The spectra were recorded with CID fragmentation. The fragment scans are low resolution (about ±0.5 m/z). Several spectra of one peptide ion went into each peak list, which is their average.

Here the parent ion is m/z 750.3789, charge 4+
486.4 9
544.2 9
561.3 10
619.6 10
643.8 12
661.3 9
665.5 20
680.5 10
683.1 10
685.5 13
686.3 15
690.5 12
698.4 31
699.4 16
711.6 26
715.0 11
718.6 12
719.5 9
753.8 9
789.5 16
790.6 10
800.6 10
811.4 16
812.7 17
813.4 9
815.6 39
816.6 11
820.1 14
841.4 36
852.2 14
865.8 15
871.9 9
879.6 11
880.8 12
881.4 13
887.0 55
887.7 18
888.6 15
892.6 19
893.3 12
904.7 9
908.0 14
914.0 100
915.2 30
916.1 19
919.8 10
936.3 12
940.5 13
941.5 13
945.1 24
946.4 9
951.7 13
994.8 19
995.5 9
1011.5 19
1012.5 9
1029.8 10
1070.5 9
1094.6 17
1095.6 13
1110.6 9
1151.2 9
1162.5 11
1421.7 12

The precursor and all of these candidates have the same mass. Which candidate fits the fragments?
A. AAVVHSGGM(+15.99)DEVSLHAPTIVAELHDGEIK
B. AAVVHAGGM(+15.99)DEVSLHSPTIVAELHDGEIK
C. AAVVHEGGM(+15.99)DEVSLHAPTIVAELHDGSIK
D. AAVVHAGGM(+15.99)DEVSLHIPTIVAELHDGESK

A, which is AAVVHSGGM(+15.99)DEVSLHAPTIVAELHDGEIK.

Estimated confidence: 0.99
Annotated peaks: 561.3: y5, 698.4: y6 +H, 811.4: y7 +L, 940.5: y8 +E, 1011.5: y9 +A, 1110.6: y10 +V, 1421.7: y13 +PTI, 711.6: y13^2, 815.6: y15^2 +HA, 871.9: y16^2 +L, 841.4: y24^3, 887.0: y25^3 +H, 941.5: b10, 1070.5: b11 +E, 685.5: b14^2 +VSL, 753.8: b15^2 +H, 789.5: b16^2 +A, 945.1: b19^2 +PTI, 994.8: b20^2 +V, 1094.6: b22^2 +AE, 1151.2: b23^2 +L, 914.0: b27^3, 661.3: b8-H2O, 879.6: b18-H2O^2, 544.2: y15^3 or y5-NH3, 699.4: y6 M+1, 1012.5: y9 M+1